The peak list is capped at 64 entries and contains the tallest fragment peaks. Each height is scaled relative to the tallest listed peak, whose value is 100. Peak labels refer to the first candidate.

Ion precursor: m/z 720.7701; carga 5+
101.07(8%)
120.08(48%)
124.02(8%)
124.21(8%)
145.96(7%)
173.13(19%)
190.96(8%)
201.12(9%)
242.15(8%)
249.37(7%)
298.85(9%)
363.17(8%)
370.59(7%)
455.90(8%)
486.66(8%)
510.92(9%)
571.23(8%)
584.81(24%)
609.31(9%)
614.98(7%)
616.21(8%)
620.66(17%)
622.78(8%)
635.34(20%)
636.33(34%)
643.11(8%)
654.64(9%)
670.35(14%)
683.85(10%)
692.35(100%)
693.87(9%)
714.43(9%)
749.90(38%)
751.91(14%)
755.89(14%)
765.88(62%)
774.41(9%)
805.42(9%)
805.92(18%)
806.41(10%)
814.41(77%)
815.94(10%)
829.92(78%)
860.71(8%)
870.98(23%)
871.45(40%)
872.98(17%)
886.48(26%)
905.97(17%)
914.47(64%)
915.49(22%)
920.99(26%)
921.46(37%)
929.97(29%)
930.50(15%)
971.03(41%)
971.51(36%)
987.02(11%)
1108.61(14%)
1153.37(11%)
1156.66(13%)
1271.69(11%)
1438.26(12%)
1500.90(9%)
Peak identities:
y11^2 636.33
y13^2 749.90
y14^2 814.41
y16^2 914.47
y17^2 971.03
b16^2 987.02
y14-H2O^2 805.42
y16-NH3^2 905.97
b11-H2O^2 683.85
b15-H2O^2 921.46
TNF internal 363.17
imm(Q) 101.07
imm(F) 120.08
y14-H2O^2+i 805.92
Rank 1: (+43.01)-RDNETLRQITNFQLSIENLDQSLAHYGRPK
Estimated probability: 60%
Alternative assignments: none of these (prob. 40%)
Precursor neutral mass: 3598.814 Da

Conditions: The sample under study is from Homo sapiens. Proteins were proteolysed with trypsin. Acquired with HCD fragmentation.